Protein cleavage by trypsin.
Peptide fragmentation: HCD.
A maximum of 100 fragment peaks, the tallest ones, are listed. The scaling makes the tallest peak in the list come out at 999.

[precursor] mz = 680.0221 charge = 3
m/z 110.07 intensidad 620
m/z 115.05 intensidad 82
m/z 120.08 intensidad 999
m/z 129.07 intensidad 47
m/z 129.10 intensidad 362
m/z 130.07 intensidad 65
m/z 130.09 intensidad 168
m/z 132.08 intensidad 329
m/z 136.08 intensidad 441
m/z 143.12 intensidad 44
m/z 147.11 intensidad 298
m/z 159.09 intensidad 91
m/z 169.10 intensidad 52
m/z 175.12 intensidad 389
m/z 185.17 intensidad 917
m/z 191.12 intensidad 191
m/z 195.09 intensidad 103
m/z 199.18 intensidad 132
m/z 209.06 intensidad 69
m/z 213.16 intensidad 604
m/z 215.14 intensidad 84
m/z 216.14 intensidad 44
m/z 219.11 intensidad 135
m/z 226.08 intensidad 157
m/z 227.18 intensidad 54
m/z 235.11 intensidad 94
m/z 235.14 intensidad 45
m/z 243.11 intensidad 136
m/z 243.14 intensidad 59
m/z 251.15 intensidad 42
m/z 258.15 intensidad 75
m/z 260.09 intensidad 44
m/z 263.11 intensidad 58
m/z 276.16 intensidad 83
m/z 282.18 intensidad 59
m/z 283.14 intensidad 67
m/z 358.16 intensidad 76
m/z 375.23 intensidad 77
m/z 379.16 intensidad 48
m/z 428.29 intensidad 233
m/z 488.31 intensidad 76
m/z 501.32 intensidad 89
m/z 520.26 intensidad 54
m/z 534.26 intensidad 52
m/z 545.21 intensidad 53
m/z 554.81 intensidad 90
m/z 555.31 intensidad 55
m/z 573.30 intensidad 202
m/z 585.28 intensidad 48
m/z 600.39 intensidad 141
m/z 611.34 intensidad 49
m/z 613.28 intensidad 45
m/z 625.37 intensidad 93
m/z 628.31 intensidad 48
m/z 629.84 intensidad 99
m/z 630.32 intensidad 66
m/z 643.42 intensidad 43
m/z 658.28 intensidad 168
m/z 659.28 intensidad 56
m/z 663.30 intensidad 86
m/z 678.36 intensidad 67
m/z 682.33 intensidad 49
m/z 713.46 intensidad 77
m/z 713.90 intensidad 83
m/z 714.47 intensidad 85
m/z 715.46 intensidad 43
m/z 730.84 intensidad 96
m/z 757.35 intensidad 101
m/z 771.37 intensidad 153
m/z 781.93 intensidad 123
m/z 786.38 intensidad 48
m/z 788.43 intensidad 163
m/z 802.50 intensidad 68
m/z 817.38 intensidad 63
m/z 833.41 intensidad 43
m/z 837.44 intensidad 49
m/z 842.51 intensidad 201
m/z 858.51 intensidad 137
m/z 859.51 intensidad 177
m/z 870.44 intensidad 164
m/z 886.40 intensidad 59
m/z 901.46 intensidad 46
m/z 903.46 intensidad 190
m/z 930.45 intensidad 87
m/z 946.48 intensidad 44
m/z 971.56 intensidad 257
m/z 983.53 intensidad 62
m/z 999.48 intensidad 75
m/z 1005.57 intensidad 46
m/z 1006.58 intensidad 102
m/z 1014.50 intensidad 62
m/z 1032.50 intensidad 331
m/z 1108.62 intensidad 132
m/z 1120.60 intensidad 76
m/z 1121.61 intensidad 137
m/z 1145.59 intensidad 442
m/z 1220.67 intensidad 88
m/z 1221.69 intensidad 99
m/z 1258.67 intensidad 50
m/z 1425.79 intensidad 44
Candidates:
  FAEQHGFLHEEIVNVIR - 0.99
Mods: none; Chemical formula: C93H140N26O26; Monoisotopic mass: 2037.0432 Da; Error: +0.6 ppm; Share of listed intensity explained: 29%; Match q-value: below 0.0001; Neutral mass: 2037.044 Da
Annotated peaks: 110.07 [H immonium]; 120.08 [F immonium]; 175.12 [y1]; 191.12 [a2]; 219.11 [b2]; 501.32 [y4]; 534.26 [b9(2+)]; 554.81 [y9(2+)]; 585.28 [a5]; 600.39 [y5]; 613.28 [b5]; 663.30 [b11(2+)]; 781.93 [y13(2+)]; 817.38 [b7]; 837.44 [y14-17(2+)]; 842.51 [y7]; 930.45 [b8]; 971.56 [y8]; 1108.62 [y9]; 1221.69 [y10]; 1425.79 [y12]